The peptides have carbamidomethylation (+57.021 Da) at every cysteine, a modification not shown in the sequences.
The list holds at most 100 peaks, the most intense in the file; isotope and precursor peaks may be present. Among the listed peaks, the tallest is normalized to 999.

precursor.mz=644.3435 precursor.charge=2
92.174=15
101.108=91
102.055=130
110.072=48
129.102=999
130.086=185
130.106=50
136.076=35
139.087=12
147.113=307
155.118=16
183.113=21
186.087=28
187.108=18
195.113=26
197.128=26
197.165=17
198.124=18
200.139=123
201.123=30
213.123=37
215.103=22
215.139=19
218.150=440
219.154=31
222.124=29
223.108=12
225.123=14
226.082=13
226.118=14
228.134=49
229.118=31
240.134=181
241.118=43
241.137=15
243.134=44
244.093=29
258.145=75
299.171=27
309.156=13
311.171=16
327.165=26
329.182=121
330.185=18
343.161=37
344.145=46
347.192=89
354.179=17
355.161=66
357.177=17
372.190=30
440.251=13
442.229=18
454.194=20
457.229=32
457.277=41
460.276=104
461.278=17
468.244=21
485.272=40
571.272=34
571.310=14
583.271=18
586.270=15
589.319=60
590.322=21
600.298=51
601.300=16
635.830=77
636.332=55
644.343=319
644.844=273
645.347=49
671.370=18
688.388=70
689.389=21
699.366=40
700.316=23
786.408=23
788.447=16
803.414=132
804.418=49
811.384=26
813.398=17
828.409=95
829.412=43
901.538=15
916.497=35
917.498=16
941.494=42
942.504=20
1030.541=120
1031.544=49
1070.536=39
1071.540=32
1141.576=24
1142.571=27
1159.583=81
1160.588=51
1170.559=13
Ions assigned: 101.108 -> a1, 102.055 -> Imm-E, 129.102 -> y1-H2O, 130.086 -> y1-NH3, 130.106 -> y1-H2O 13C, 147.113 -> y1, 187.108 -> internal-DV-CO, 200.139 -> y2-H2O, 201.123 -> y2-NH3, 215.103 -> internal-DV, 215.139 -> internal-EI-CO, 218.150 -> y2, 219.154 -> y2 13C, 225.123 -> internal-EI-H2O, 226.082 -> internal-EN-H2O, 228.134 -> internal-NI, 229.118 -> internal-ID, 240.134 -> b2-H2O, 241.118 -> b2-NH3, 241.137 -> b2-H2O 13C, 243.134 -> internal-EI, 244.093 -> internal-EN, 258.145 -> b2, 329.182 -> y3-H2O, 330.185 -> y3-H2O 13C, 343.161 -> internal-NID, 344.145 -> internal-DVE, 347.192 -> y3, 354.179 -> b3-H2O, 355.161 -> b3-NH3, 357.177 -> internal-ENI, 372.190 -> b3, 442.229 -> internal-NIDV, 457.229 -> internal-IDVE, 457.277 -> a4, 460.276 -> y4, 461.278 -> y4 13C, 468.244 -> b4-NH3, 485.272 -> b4, 571.310 -> y5-H2O, 583.271 -> b5-NH3, 589.319 -> y5, 590.322 -> y5 13C, 600.298 -> b5, 601.300 -> b5 13C, 635.830 -> parent-NH3++, 636.332 -> parent-NH3++ 13C, 644.343 -> parent++, 644.844 -> parent++ 13C, 645.347 -> parent++ 13C2, 671.370 -> a6, 688.388 -> y6, 689.389 -> y6 13C, 699.366 -> b6, 803.414 -> y7, 804.418 -> y7 13C, 811.384 -> b7-NH3, 828.409 -> b7, 829.412 -> b7 13C, 916.497 -> y8, 917.498 -> y8 13C, 941.494 -> b8, 942.504 -> b8 13C, 1030.541 -> y9, 1031.544 -> y9 13C, 1070.536 -> b9, 1071.540 -> b9 13C, 1141.576 -> b10, 1142.571 -> b10 13C, 1159.583 -> y10, 1160.588 -> y10 13C
Proposed sequence: KENIDVEIEAK
Match confidence: very high
Modifications: none
Formula: C55H94N14O21
Theoretical neutral mass: 1286.6718 Da
Cleavages seen: 10 of 10
Source protein: PTS system, Lactose/Cellobiose specific IIB subunit (VSAL_I1659, B6EMG0)
Position in protein: 27-37
Taxon: Aliivibrio salmonicida
Neutral mass: 1286.672 Da
Order not shown by the fragments: none

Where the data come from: Species sampled: Aliivibrio salmonicida LFI1238. Sample conditions: strain: LFI1238; medium: minimal medium with 1% beta-chitin as sole carbon source; time: mid-exponential phase. Digested with trypsin. Instrument: Q Exactive; fragmentation: HCD.